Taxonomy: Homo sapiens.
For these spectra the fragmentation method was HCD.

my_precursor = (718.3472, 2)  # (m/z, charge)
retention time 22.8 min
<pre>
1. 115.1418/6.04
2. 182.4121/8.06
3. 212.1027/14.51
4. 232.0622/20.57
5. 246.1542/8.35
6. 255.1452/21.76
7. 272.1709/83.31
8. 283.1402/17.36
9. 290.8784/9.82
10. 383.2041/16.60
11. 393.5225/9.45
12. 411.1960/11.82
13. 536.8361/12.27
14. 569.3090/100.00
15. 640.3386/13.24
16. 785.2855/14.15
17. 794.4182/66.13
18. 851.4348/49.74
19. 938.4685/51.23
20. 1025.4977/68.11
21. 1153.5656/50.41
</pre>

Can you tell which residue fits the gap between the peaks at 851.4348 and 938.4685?
Observed 87.0337, residue mass 87.0320, matched to serine (S).

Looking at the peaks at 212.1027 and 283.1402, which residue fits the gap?
The gap is 71.0375, which matches alanine (A), residue mass 71.0371.

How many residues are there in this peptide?
17 residues.

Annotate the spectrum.
272.1709 → y2 +PR
569.3090 → y5 +PAE
640.3386 → y6 +A
794.4182 → y8 +PG
851.4348 → y9 +G
938.4685 → y10 +S
1025.4977 → y11 +S
1153.5656 → y13 +GA
212.1027 → b3 +PGG
283.1402 → b4 +A
411.1960 → b6 +GA
255.1452 → y2-NH3
383.2041 → y3-H2O

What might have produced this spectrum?
* PGGAGASSGPGAPAEPR	99%

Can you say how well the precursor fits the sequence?
m/z (calc) = 718.3499; error = -3.7 ppm.